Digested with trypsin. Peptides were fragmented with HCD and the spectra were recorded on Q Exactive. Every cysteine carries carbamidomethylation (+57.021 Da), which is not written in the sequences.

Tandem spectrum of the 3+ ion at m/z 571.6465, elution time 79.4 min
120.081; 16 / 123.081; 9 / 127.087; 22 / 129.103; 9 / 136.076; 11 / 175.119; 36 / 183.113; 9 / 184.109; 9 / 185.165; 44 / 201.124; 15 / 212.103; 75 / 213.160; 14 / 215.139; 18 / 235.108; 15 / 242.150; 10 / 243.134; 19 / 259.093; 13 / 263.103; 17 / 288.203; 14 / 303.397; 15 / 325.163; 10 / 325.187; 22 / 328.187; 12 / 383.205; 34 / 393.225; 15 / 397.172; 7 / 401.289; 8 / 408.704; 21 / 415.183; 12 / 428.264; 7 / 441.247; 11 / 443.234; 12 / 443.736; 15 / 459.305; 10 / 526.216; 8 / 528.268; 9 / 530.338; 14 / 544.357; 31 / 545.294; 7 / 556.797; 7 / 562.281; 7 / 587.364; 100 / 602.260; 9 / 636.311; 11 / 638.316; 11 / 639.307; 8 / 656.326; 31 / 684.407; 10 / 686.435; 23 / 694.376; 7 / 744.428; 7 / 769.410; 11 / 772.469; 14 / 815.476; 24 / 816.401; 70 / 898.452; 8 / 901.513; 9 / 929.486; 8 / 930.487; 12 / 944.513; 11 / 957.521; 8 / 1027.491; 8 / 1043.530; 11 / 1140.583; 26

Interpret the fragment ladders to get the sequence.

The precursor's neutral mass is 1711.918 Da, given m/z 571.6465 and charge 3+.

y series from the C-terminal end, starting value H2O + H+ (19.018):
y1 175.119: +156.101 = R
y2 288.203: +113.084 = L/I
y3 459.305: +171.102 = K(+43.01)
y4 530.338: +71.033 = A
y5 587.364: +57.026 = G
y6 686.435: +99.071 = V
y7 815.476: +129.041 = E
y8 944.513: +129.037 = E
Taking the last y ion from MH+ leaves 768.41 = a gap of unknown composition

b series (read from the N-terminus; start 1.007, a proton):
b2 243.134: +242.127 = a gap that could be E + L/I, or K + N
b4 415.183: +172.049 = a gap that could be D + G
b5 528.268: +113.085 = L/I
b6 656.326: +128.058 = Q
b7 769.410: +113.084 = L/I
b8 898.452: +129.042 = E
b9 1027.491: +129.039 = E

What the steps support is [gap 242.127][gap 172.049]LQLEEVGAK[+43.0058]LR; they leave the rest open. Mass does not tell L from I, so L stands for either.

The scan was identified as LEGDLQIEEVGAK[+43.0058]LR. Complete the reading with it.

LE weighs 242.127, for the gap of 242.127.
GD weighs 172.048, for the gap of 172.049.
Whole peptide: calculated 1711.910 Da, measured 1711.918.

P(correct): 90%
Fragment assignments: 175.119 [y1] | 288.203 [y2] | 459.305 [y3] | 530.338 [y4] | 587.364 [y5] | 686.435 [y6] | 815.476 [y7] | 944.513 [y8] | 243.134 [b2] | 415.183 [b4] | 528.268 [b5] | 656.326 [b6] | 769.410 [b7] | 898.452 [b8] | 1027.491 [b9] | 397.172 [b4-H2O] | 638.316 [b6-H2O] | 215.139 [a2]